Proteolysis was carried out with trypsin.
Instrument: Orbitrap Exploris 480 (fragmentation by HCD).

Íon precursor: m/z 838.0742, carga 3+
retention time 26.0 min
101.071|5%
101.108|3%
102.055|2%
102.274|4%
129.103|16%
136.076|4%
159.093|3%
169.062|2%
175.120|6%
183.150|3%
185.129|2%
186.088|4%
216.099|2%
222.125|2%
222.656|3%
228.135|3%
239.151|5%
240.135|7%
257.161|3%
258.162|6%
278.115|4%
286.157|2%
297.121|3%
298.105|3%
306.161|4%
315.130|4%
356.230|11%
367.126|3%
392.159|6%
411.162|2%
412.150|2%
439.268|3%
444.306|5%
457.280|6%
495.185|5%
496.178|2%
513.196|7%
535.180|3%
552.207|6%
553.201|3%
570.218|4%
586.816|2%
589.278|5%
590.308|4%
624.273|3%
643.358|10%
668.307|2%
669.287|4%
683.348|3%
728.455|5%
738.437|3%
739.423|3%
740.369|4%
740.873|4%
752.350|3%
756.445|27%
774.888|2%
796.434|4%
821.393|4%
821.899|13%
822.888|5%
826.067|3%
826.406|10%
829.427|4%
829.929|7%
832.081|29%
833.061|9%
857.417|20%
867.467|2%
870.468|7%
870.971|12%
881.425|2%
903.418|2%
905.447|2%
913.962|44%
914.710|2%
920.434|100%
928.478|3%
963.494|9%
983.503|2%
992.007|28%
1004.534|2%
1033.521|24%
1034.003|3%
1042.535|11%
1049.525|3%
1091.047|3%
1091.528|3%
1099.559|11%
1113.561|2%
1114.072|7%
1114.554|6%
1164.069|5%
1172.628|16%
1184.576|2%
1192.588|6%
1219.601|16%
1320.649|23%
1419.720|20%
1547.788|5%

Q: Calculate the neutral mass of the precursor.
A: The expression (m/z − 1.00728) × 3 evaluates to 2511.201 Da.

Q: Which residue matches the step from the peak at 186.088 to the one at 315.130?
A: The distance between the peaks is 129.042, which fits the residue mass of glutamate (E), 129.043.

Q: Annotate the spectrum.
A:
y15²⁺ 913.962
precursor-H2O³⁺ 832.081
y17²⁺ 992.007
y18-H2O²⁺ 1033.521
y14²⁺ 857.417
y13²⁺ 821.899
y19²⁺ 1099.559
y18²⁺ 1042.535
y16²⁺ 963.494
b5-NH3 513.196
y1 175.120
y21²⁺ 1192.588
a1 101.071
y3 444.306
y20²⁺ 1164.069
b3 315.130
y12²⁺+i 740.873
y12²⁺ 740.369
b6-NH3 570.218
y9²⁺ 590.308
b7-NH3 669.287
b2 186.088
imm. Y 136.076
y8-NH3 1049.525
y19-NH3²⁺ 1091.047
b3-NH3 298.105
y18-NH3²⁺ 1034.003
y11²⁺ 683.348
b3-H2O 297.121
y3²⁺ 222.656
b7-H2O 668.307
b4-NH3 412.150
y15-NH3²⁺ 905.447
b4-H2O 411.162
y17-NH3²⁺ 983.503
b2-NH3 169.062
imm. E 102.055

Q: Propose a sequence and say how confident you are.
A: QGENTGVLAYNGELYNTEDLRR
Conf.: 0.99
Alternatives: none in contention
Likely also present: KQVTWIPAYGPEMR/2 at m/z 838.44, with b2 257.161, y2 306.161, b3 356.230, b4 457.280, y5 589.278, b5 643.358, b6 756.445, y8 920.434, y10 1219.601, y11 1320.649, y12 1419.720